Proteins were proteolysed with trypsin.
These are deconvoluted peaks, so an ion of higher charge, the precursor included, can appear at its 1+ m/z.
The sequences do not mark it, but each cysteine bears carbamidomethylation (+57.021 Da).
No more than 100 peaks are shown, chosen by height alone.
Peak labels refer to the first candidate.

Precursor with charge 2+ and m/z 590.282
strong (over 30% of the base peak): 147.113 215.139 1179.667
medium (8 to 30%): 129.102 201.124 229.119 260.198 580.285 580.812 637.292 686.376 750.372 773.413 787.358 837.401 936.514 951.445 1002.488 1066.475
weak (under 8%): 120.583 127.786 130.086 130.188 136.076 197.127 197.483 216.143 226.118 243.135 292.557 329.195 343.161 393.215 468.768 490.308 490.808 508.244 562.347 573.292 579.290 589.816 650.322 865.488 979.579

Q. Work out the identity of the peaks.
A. y1-18 (129.102); y1-17 (130.086); y1 (147.113); a2 (201.124); b2 (229.119); b3 (343.161); y3 (393.215); y4 (508.244); y5-64 (573.292); y5 (637.292); y6-64 (686.376); y6 (750.372); y7 (837.401); y8 (951.445); y9 (1066.475)

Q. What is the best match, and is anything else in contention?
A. {"LDNSLEDM(ox)VK": "high"}